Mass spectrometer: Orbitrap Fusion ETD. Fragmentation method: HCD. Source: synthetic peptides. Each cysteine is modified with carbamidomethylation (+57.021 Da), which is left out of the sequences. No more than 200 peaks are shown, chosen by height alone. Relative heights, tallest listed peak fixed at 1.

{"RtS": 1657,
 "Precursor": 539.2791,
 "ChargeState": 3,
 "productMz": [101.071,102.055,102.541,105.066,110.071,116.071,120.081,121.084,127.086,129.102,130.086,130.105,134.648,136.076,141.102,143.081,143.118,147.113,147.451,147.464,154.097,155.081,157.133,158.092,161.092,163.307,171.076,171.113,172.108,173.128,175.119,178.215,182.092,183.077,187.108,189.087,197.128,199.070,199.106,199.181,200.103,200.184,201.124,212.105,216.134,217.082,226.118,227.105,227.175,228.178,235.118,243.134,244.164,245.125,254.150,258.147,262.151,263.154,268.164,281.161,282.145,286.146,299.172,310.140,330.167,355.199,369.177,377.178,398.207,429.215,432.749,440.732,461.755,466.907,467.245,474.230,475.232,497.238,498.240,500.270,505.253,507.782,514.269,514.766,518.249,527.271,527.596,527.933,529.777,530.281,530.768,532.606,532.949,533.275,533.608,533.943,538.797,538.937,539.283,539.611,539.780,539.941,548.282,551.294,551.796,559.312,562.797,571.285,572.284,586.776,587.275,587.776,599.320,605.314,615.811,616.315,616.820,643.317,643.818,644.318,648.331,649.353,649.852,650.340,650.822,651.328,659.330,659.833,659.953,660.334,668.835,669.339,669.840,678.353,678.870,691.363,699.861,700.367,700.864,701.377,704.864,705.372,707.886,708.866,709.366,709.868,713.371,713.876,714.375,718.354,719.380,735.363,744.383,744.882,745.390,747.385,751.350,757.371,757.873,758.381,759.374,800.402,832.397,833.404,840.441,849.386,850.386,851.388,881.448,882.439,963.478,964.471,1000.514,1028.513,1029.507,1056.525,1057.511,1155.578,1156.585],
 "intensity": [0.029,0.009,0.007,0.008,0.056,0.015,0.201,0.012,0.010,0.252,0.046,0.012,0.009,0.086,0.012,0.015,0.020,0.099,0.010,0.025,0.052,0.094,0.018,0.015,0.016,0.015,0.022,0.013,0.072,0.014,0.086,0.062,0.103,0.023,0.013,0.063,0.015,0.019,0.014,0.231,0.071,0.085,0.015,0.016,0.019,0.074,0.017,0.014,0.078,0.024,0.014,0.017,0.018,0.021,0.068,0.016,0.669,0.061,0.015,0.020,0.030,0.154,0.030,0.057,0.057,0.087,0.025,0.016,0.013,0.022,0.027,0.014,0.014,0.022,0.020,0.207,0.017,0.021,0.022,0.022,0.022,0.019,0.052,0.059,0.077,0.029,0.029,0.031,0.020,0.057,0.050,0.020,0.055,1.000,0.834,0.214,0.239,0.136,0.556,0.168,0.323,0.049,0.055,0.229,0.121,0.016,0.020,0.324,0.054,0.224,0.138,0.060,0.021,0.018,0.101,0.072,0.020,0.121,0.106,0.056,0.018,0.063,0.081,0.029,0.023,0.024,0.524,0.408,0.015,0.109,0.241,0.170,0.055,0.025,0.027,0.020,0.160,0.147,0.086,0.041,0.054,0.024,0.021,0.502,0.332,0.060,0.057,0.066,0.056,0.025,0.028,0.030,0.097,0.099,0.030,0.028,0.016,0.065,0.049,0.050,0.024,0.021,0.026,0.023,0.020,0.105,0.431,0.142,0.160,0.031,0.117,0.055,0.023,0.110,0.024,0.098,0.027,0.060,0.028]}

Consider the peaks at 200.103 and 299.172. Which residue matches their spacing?
Taking the difference yields 99.069, in agreement with valine (V), residue mass 99.068.

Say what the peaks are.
{"533.275": "precursor-H2O³⁺", "533.608": "precursor-H2O³⁺ M+1", "262.151": "y2", "539.283": "precursor³⁺", "659.330": "y11²⁺", "708.866": "y12²⁺", "659.833": "y11²⁺ M+1", "709.366": "y12²⁺ M+1", "571.285": "y5", "668.835": "b12-H2O²⁺", "551.294": "y9²⁺", "533.943": "precursor-H2O³⁺ M+2", "474.230": "y4", "120.081": "imm F", "669.339": "b12-H2O²⁺ M+1", "539.611": "precursor³⁺ M+1", "699.861": "y12-H2O²⁺", "881.448": "b8-NH3", "286.146": "y5²⁺", "700.367": "y12-H2O²⁺ M+1", "551.796": "y9²⁺ M+1", "1028.513": "b9-NH3", "660.334": "y11²⁺ M+2", "182.092": "b2-H2O", "615.811": "y10²⁺", "744.882": "y13²⁺ M+1", "744.383": "y13²⁺", "175.119": "y1", "700.864": "y12-H2O²⁺ M+2", "217.082": "int SE", "172.108": "a2", "616.315": "y10²⁺ M+1", "200.103": "b2", "189.087": "int SE-CO", "263.154": "y2 M+1", "709.868": "y12²⁺ M+2", "514.766": "b9-NH3²⁺", "310.140": "int PPD", "330.167": "int SEL", "669.840": "b12-H2O²⁺ M+2", "572.284": "y5 M+1", "514.269": "b9-H2O²⁺", "539.941": "precursor³⁺ M+2", "701.377": "y12-H2O²⁺ M+3", "882.439": "b8-NH3 M+1", "745.390": "y13²⁺ M+2", "299.172": "b3", "282.145": "b3-NH3", "101.071": "a1", "832.397": "y7", "718.354": "y6", "369.177": "b4-NH3", "651.328": "y11-NH3²⁺ M+1", "1029.507": "b9-NH3 M+1", "183.077": "b2-NH3", "650.822": "y11-NH3²⁺", "833.404": "y7 M+1", "497.238": "b5-H2O", "245.125": "y2-NH3", "281.161": "b3-H2O", "143.118": "int AV-CO", "616.820": "y10²⁺ M+2", "562.797": "b10-H2O²⁺", "199.070": "int SE-H2O", "243.134": "int EL", "475.232": "y4 M+1", "258.147": "int AVS", "377.178": "y3", "158.092": "y1-NH3", "440.732": "b8-H2O²⁺", "187.108": "int VS", "171.113": "int AV", "121.084": "imm F M+1", "102.055": "imm E"}

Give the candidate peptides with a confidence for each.
QAVSELRNFPPDSR [high]